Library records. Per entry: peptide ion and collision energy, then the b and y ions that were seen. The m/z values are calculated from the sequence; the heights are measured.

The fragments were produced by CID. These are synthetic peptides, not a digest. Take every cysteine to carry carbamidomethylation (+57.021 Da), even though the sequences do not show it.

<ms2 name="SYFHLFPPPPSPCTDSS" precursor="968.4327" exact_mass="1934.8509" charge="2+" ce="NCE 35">
<mass>398.171 409.157 495.248 535.230 569.187 592.300 635.816 648.314 666.240 684.343 753.272 764.358 769.851 795.382 814.882 843.385 850.325 872.395 892.435 915.911 924.917 947.378 989.488 1044.430 1086.541 1141.483 1183.594 1270.625 1288.551 1367.678 1401.635 1527.709 1538.694 1628.757 1685.763 1743.784</mass>
<intensity>0.01 0.01 0.01 0.02 0.01 0.01 0.01 0.11 0.19 0.01 0.01 0.01 0.01 0.88 0.02 0.04 0.05 0.06 0.14 0.14 0.01 0.12 0.07 0.16 0.04 1.00 0.01 0.17 0.03 0.01 0.01 0.01 0.01 0.01 0.01 0.01</intensity>
<assignment>"b(3)" "y(4)" "b(8)(2+)" "b(4)" "y(5)" "b(10)(2+)" "b(11)(2+)" "b(5)" "y(6)" "b(12)(2+)" "y(7)" "b(13)(2+)" "y(14)(2+)" "b(6)" "b(14)(2+)" "y(15)(2+)" "y(8)" "b(15)(2+)" "b(7)" "b(16)(2+)" "y(16)(2+)" "y(9)" "b(8)" "y(10)" "b(9)" "y(11)" "b(10)" "b(11)" "y(12)" "b(12)" "y(13)" "b(13)" "y(14)" "b(14)" "y(15)" "b(15)"</assignment>
</ms2>

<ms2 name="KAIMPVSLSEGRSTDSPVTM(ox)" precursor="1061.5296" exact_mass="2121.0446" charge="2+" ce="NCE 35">
<mass>313.223 366.169 444.264 463.222 541.317 550.254 557.302 598.267 635.353 640.385 665.281 698.325 727.417 729.393 766.329 786.906 791.375 830.422 839.901 840.501 853.361 905.422 927.533 928.483 961.964 979.007 997.482 1009.462 1066.483 1113.597 1195.526 1269.698 1282.558 1356.730 1395.642 1457.778 1482.674 1572.805 1581.742 1659.837 1678.795 1809.836 1855.958 1922.920 1993.957</mass>
<intensity>0.03 0.01 0.43 0.28 0.02 0.38 0.02 0.02 0.01 0.15 0.04 0.04 0.10 0.07 0.05 0.19 0.03 0.16 0.14 0.31 0.06 0.20 0.17 1.00 0.13 0.72 0.99 0.10 0.07 0.05 0.11 0.12 0.40 0.04 0.15 0.09 0.28 0.87 0.05 0.25 0.83 0.19 0.05 0.02 0.02</intensity>
<assignment>"b(3)" "y(3)" "b(4)" "y(4)" "b(5)" "y(5)" "b(11)(2+)" "y(11)(2+)" "b(12)(2+)" "b(6)" "y(6)" "y(13)(2+)" "b(7)" "b(14)(2+)" "y(7)" "b(15)(2+)" "y(15)(2+)" "b(16)(2+)" "y(16)(2+)" "b(8)" "y(8)" "y(17)(2+)" "b(9)" "b(18)(2+)" "y(18)(2+)" "b(19)(2+)" "y(19)(2+)" "y(9)" "y(10)" "b(11)" "y(11)" "b(12)" "y(12)" "b(13)" "y(13)" "b(14)" "y(14)" "b(15)" "y(15)" "b(16)" "y(16)" "y(17)" "b(18)" "y(18)" "y(19)"</assignment>
</ms2>

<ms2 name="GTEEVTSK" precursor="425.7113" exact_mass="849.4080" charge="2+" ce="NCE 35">
<mass>147.113 159.076 234.145 282.155 288.119 335.193 346.677 397.201 417.162 434.261 516.230 563.304 617.278 692.346 704.310 793.394</mass>
<intensity>0.01 0.10 0.05 0.01 0.02 0.10 0.07 0.05 1.00 0.05 0.05 0.14 0.03 0.38 0.01 0.01</intensity>
<assignment>"y(1)" "b(2)" "y(2)" "y(5)(2+)" "b(3)" "y(3)" "y(6)(2+)" "y(7)(2+)" "b(4)" "y(4)" "b(5)" "y(5)" "b(6)" "y(6)" "b(7)" "y(7)"</assignment>
</ms2>

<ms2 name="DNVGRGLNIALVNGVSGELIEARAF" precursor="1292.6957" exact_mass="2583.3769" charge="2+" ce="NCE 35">
<mass>386.167 393.224 464.262 542.268 593.304 599.290 697.381 706.388 712.374 731.388 790.431 819.472 823.449 826.417 883.463 939.501 948.515 993.555 996.547 1005.536 1010.538 1092.568 1096.587 1100.116 1123.622 1128.627 1174.638 1178.161 1191.637 1210.156 1222.690 1235.182 1248.658 1336.733 1362.701 1393.755 1461.770 1492.823 1574.854 1579.855 1636.877 1645.891 1758.975 1765.919 1873.018 1879.003 1986.102 1992.087</mass>
<intensity>0.01 0.01 0.10 0.02 0.02 0.01 0.01 0.01 0.01 0.01 0.01 0.08 0.01 0.02 0.01 0.02 0.01 0.02 0.01 0.04 0.03 0.06 0.02 0.02 0.04 0.03 0.12 0.03 0.02 0.09 0.05 1.00 0.09 0.04 0.07 0.01 0.06 0.05 0.05 0.02 0.01 0.07 0.03 0.06 0.02 0.01 0.01 0.02</intensity>
<assignment>"b(4)" "y(3)" "y(4)" "b(5)" "y(5)" "b(6)" "b(14)(2+)" "y(6)" "b(7)" "y(14)(2+)" "b(16)(2+)" "y(7)" "y(16)(2+)" "b(8)" "b(18)(2+)" "b(9)" "y(8)" "y(19)(2+)" "b(20)(2+)" "y(9)" "b(10)" "y(10)" "b(22)(2+)" "y(21)(2+)" "b(11)" "y(22)(2+)" "b(23)(2+)" "y(23)(2+)" "y(11)" "b(24)(2+)" "b(12)" "y(24)(2+)" "y(12)" "b(13)" "y(13)" "b(14)" "y(14)" "b(15)" "y(15)" "b(16)" "b(17)" "y(16)" "y(17)" "b(18)" "y(18)" "b(19)" "y(19)" "b(20)"</assignment>
</ms2>

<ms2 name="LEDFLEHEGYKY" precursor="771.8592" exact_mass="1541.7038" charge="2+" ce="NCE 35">
<mass>243.134 310.176 358.161 442.711 473.239 505.229 519.748 530.261 535.743 593.282 617.275 618.313 650.796 659.304 681.322 715.317 747.356 796.362 884.415 925.405 1013.457 1038.489 1070.479 1185.557 1233.542 1300.584 1361.637 1429.627</mass>
<intensity>0.06 0.19 0.19 0.02 0.03 0.09 0.01 0.17 0.01 0.17 0.02 0.09 0.81 0.22 0.25 0.21 0.09 0.34 0.23 0.45 0.31 0.29 0.16 0.15 1.00 0.26 0.03 0.01</intensity>
<assignment>"b(2)" "y(2)" "b(3)" "b(7)(2+)" "y(3)" "b(4)" "y(8)(2+)" "y(4)" "b(9)(2+)" "y(9)(2+)" "b(10)(2+)" "b(5)" "y(10)(2+)" "y(5)" "b(11)(2+)" "y(11)(2+)" "b(6)" "y(6)" "b(7)" "y(7)" "b(8)" "y(8)" "b(9)" "y(9)" "b(10)" "y(10)" "b(11)" "y(11)"</assignment>
</ms2>

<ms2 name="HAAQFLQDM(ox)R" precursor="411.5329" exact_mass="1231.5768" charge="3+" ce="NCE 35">
<mass>175.119 204.603 209.103 219.094 278.137 280.140 283.124 322.154 334.679 339.666 398.709 408.199 437.181 456.222 477.229 512.748 529.740 548.266 555.267 565.240 668.352 678.324 796.410 825.392 911.437</mass>
<intensity>0.06 0.01 0.04 0.02 0.10 0.01 0.12 0.07 0.68 0.11 0.15 0.01 0.29 0.03 0.01 0.01 0.08 0.06 0.68 1.00 0.07 0.05 0.01 0.01 0.01</intensity>
<assignment>"y(1)" "b(4)(2+)" "b(2)" "y(3)(2+)" "b(5)(2+)" "b(3)" "y(4)(2+)" "y(2)" "b(6)(2+)" "y(5)(2+)" "b(7)(2+)" "b(4)" "y(3)" "b(8)(2+)" "y(7)(2+)" "y(8)(2+)" "b(9)(2+)" "y(9)(2+)" "b(5)" "y(4)" "b(6)" "y(5)" "b(7)" "y(6)" "b(8)"</assignment>
</ms2>

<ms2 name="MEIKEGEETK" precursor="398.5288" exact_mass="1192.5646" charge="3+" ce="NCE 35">
<mass>147.113 189.105 248.160 251.638 253.626 261.090 282.137 316.160 346.659 374.174 377.203 409.192 410.706 467.248 473.713 502.269 506.246 524.237 531.769 563.267 631.312 688.333 692.310 817.376 820.405 933.489 946.419</mass>
<intensity>0.01 0.01 0.12 0.01 0.01 0.17 0.01 0.01 0.01 0.02 0.06 0.01 0.05 1.00 0.07 0.01 0.01 0.02 0.86 0.03 0.01 0.01 0.06 0.01 0.01 0.01 0.01</intensity>
<assignment>"y(1)" "y(3)(2+)" "y(2)" "b(4)(2+)" "y(4)(2+)" "b(2)" "y(5)(2+)" "b(5)(2+)" "y(6)(2+)" "b(3)" "y(3)" "b(7)(2+)" "y(7)(2+)" "y(8)(2+)" "b(8)(2+)" "b(4)" "y(4)" "b(9)(2+)" "y(9)(2+)" "y(5)" "b(5)" "b(6)" "y(6)" "b(7)" "y(7)" "y(8)" "b(8)"</assignment>
</ms2>

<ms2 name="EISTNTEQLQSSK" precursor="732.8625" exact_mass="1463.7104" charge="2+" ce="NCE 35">
<mass>234.145 243.134 321.177 330.166 410.214 431.214 449.235 460.738 517.759 545.257 562.320 568.283 611.799 646.304 668.341 690.378 775.347 819.421 903.405 920.468 1016.490 1034.511 1135.559 1144.548 1222.591 1231.580 1318.612 1335.675</mass>
<intensity>0.09 0.10 0.96 0.06 0.01 0.15 0.68 0.01 0.05 0.09 0.65 0.17 1.00 0.07 0.04 0.79 0.09 0.76 0.21 0.90 0.28 0.69 0.36 0.39 0.82 0.09 0.05 0.01</intensity>
<assignment>"y(2)" "b(2)" "y(3)" "b(3)" "y(7)(2+)" "b(4)" "y(4)" "y(8)(2+)" "y(9)(2+)" "b(5)" "y(5)" "y(10)(2+)" "y(11)(2+)" "b(6)" "y(12)(2+)" "y(6)" "b(7)" "y(7)" "b(8)" "y(8)" "b(9)" "y(9)" "y(10)" "b(10)" "y(11)" "b(11)" "b(12)" "y(12)"</assignment>
</ms2>

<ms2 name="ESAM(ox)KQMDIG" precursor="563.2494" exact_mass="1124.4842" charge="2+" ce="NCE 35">
<mass>189.123 217.082 282.128 288.119 304.150 346.158 346.176 411.678 419.694 435.154 435.191 455.212 469.191 498.728 525.733 563.249 691.308 691.344 822.348 838.380 909.417 937.375 996.449</mass>
<intensity>0.09 0.01 0.01 0.01 0.07 0.01 0.01 0.03 0.04 0.09 0.09 0.09 0.29 0.04 1.00 0.01 0.12 0.12 0.09 0.02 0.02 0.23 0.01</intensity>
<assignment>"y(2)" "b(2)" "b(5)(2+)" "b(3)" "y(3)" "b(6)(2+)" "y(6)(2+)" "b(7)(2+)" "y(7)(2+)" "b(4)" "y(4)" "y(8)(2+)" "b(8)(2+)" "y(9)(2+)" "b(9)(2+)" "y(5)" "b(6)" "y(6)" "b(7)" "y(7)" "y(8)" "b(8)" "y(9)"</assignment>
</ms2>

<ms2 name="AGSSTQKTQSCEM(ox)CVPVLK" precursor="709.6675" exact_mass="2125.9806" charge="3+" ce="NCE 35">
<mass>216.098 260.197 278.197 303.130 358.212 359.265 381.193 404.178 431.730 445.222 456.318 488.738 496.251 532.236 555.386 568.754 576.267 619.783 633.275 660.331 706.793 715.417 734.336 761.379 786.808 798.383 836.342 862.412 862.453 884.869 889.437 956.452 976.469 991.495 999.968 1028.479 1136.500 1151.526 1238.558 1265.543 1366.616 1412.578 1467.664 1671.677 1723.818</mass>
<intensity>0.03 0.14 0.01 0.03 0.02 0.05 0.03 0.04 0.08 0.05 1.00 0.06 0.12 0.18 0.18 0.11 0.28 0.53 0.20 0.17 0.01 0.11 0.19 0.13 0.13 0.43 0.66 0.74 0.74 0.07 0.24 0.17 0.11 0.75 0.04 0.04 0.03 0.05 0.06 0.03 0.01 0.01 0.01 0.01 0.01</intensity>
<assignment>"b(3)" "y(2)" "y(5)(2+)" "b(4)" "y(6)(2+)" "y(3)" "b(8)(2+)" "b(5)" "y(7)(2+)" "b(9)(2+)" "y(4)" "b(10)(2+)" "y(8)(2+)" "b(6)" "y(5)" "b(11)(2+)" "y(9)(2+)" "y(10)(2+)" "b(12)(2+)" "b(7)" "b(13)(2+)" "y(6)" "y(12)(2+)" "b(8)" "b(14)(2+)" "y(13)(2+)" "b(15)(2+)" "y(14)(2+)" "y(7)" "b(16)(2+)" "b(9)" "y(16)(2+)" "b(10)" "y(8)" "y(17)(2+)" "y(18)(2+)" "b(11)" "y(9)" "y(10)" "b(12)" "y(11)" "b(13)" "y(12)" "b(15)" "y(14)"</assignment>
</ms2>

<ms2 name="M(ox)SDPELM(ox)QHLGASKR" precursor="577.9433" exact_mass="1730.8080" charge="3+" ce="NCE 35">
<mass>175.119 231.145 235.075 259.656 303.214 316.198 350.102 384.727 390.246 447.154 448.757 518.305 522.274 551.221 578.816 607.763 631.389 636.273 643.338 689.281 691.864 715.308 749.378 768.448 779.355 792.894 836.316 896.506 964.375 1101.434 1156.625 1342.577</mass>
<intensity>0.01 0.01 0.09 0.01 0.01 0.01 0.11 0.01 0.01 0.01 0.01 0.04 0.09 0.21 0.01 0.01 0.01 0.01 0.03 0.01 1.00 0.01 0.26 0.01 0.02 0.10 0.01 0.01 0.01 0.01 0.01 0.01</intensity>
<assignment>"y(1)" "y(4)(2+)" "b(2)" "y(5)(2+)" "y(2)" "y(6)(2+)" "b(3)" "y(7)(2+)" "y(3)" "b(4)" "y(8)(2+)" "y(5)" "y(9)(2+)" "b(9)(2+)" "y(10)(2+)" "b(10)(2+)" "y(6)" "b(11)(2+)" "y(11)(2+)" "b(6)" "y(12)(2+)" "b(13)(2+)" "y(13)(2+)" "y(7)" "b(14)(2+)" "y(14)(2+)" "b(7)" "y(8)" "b(8)" "b(9)" "y(10)" "b(12)"</assignment>
</ms2>

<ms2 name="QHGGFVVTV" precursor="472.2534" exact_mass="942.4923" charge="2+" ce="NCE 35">
<mass>219.134 266.125 318.202 323.146 363.190 380.168 408.224 413.714 417.271 527.236 564.339 621.361 626.305 678.382 725.373 815.441 826.421</mass>
<intensity>0.67 0.01 0.10 0.01 0.06 0.01 0.01 1.00 0.03 0.03 0.01 0.01 0.16 0.01 0.92 0.01 0.19</intensity>
<assignment>"y(2)" "b(2)" "y(3)" "b(3)" "b(7)(2+)" "b(4)" "y(8)(2+)" "b(8)(2+)" "y(4)" "b(5)" "y(5)" "y(6)" "b(6)" "y(7)" "b(7)" "y(8)" "b(8)"</assignment>
</ms2>